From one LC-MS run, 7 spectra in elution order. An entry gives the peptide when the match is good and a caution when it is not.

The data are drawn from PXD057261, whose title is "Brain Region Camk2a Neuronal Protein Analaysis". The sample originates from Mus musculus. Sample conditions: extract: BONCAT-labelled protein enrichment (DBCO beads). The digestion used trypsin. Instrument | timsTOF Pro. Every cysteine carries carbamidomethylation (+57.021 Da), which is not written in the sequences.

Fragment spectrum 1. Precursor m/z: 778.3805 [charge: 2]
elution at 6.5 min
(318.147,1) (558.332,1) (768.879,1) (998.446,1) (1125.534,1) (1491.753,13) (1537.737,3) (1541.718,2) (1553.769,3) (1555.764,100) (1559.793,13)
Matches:
1. GM(+15.99)IIEHEGDRPASK, probability 60%
2. something unlisted, probability 40%
Fragment matches: 318.15 (b3+) | 558.33 (y5+) | 1125.53 (y10+)

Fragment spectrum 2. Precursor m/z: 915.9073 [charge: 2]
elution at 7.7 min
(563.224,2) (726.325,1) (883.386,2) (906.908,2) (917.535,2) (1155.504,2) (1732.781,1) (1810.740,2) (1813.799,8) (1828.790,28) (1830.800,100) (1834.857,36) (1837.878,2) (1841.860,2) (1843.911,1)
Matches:
1. (-17.03)-QHGEQLGGGGSGGGGYNTSK, probability 60%
2. something unlisted, probability 40%
Fragment matches: 563.22 (b5+) | 906.91 (precursor-H2O++) | 1155.50 (y14+) | 1830.80 (precursor+)

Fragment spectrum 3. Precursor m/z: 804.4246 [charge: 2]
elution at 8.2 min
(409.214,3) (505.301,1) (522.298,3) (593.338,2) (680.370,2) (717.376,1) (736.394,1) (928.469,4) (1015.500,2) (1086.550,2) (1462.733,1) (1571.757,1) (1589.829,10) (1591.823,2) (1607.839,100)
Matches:
1. HSAILASPNPDEKTK, probability 90%
Formula: C69H114N20O24
Precursor mass error: +2.0 ppm
Matched intensity: 89%
Fragment matches: 409.21 (b4+) | 505.30 (y4+) | 522.30 (b5+) | 593.34 (b6+) | 680.37 (b7+) | 717.38 (y6+) | 928.47 (y8+) | 1015.50 (y9+) | 1086.55 (y10+) | 1607.84 (precursor+)

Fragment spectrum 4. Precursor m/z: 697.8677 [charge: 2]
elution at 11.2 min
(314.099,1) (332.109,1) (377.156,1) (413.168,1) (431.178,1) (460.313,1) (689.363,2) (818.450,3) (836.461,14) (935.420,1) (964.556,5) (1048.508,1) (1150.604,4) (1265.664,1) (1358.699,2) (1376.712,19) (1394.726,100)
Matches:
1. EDSQIPGAHLTVK, probability 90%
Formula: C60H99N17O21
Precursor mass error: +0.5 ppm
Matched intensity: 68%
Fragment matches: 314.10 (b3-H2O+) | 332.11 (b3+) | 460.31 (y4+) | 689.36 (precursor-NH3++) | 935.42 (b9+) | 1048.51 (b10+) | 1394.73 (precursor+)

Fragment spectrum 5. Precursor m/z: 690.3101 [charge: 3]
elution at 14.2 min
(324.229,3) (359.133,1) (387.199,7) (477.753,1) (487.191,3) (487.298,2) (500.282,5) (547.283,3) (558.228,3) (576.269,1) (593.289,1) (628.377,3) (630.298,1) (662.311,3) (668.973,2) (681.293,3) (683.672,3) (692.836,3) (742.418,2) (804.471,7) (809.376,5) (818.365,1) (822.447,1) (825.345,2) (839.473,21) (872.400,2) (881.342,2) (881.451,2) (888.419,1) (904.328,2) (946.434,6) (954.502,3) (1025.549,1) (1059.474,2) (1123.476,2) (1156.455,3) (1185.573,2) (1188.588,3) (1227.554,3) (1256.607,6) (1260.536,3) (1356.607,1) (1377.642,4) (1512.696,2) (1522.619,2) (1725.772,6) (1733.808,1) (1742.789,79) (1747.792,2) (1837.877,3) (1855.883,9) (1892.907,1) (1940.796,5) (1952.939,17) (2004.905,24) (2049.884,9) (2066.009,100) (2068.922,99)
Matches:
1. (+42.01)-SFGRDM(+15.99)ELEHFDERDK, probability 90%
Formula: C87H129N25O32S
Precursor mass error: +6.2 ppm
Matched intensity: 7%
Fragment matches: 547.28 (y4+) | 662.31 (y5+) | 668.97 (precursor-CH4SO+++) | 809.38 (y6+) | 881.34 (b7+) | 946.43 (y7+) | 1059.47 (b9-CH4SO+) | 1123.48 (b9+) | 1188.59 (y9+) | 1260.54 (b10+) | 1522.62 (b12+)

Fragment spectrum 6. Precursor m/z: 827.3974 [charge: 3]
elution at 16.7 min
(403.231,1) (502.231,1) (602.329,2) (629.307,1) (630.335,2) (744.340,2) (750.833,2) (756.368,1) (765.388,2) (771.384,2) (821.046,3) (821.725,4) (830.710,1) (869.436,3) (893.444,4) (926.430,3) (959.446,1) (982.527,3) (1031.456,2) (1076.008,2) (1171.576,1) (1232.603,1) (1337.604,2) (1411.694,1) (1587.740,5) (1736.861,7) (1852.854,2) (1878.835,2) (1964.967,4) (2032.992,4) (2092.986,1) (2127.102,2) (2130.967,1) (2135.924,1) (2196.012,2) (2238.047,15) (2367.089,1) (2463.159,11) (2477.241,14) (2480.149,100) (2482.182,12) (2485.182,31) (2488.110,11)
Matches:
1. IESGELDPERM(+15.99)GSGIQYGDAALR, probability 90%
Formula: C103H166N30O39S
Precursor mass error: +2.2 ppm
Matched intensity: 20%
Fragment matches: 602.33 (y6+) | 629.31 (b6+) | 744.34 (b7+) | 765.39 (y7+) | 821.73 (precursor-NH3+++) | 893.44 (y8+) | 926.43 (y17++) | 959.45 (b18-H2O++) | 1076.01 (y20++) | 1337.60 (y13-NH3+) | 1587.74 (b15+) | 1736.86 (y16+) | 1878.84 (b17+) | 1964.97 (y18+) | 2238.05 (y21+) | 2367.09 (y22+)

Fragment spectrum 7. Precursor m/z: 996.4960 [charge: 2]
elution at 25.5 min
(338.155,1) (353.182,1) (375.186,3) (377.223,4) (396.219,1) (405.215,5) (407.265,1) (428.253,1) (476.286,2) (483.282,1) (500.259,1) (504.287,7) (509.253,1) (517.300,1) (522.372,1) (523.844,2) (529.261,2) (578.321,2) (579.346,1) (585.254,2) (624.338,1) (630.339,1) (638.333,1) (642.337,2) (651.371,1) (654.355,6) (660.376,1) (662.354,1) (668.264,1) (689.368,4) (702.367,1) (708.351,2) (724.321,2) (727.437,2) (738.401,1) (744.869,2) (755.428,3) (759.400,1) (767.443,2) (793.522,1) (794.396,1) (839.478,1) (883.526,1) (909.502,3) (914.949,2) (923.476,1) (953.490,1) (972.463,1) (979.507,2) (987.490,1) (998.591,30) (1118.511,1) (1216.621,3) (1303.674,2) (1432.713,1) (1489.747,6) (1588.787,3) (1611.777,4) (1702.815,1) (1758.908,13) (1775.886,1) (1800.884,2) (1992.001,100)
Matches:
1. SFGLVGQSFCAALHQELK, probability 90%
Formula: C89H138N24O26S
Precursor mass error: -8.0 ppm
Matched intensity: 55%
Fragment matches: 377.22 (a4+) | 405.22 (b4+) | 476.29 (a5+) | 504.29 (b5+) | 517.30 (y4+) | 654.36 (y5+) | 689.37 (b7+) | 744.87 (y13++) | 767.44 (y6+) | 794.40 (y14++) | 909.50 (y8+) | 914.95 (b17-NH3++) | 923.48 (b9+) | 987.49 (precursor-H2O++) | 1216.62 (y10+) | 1992.00 (precursor+)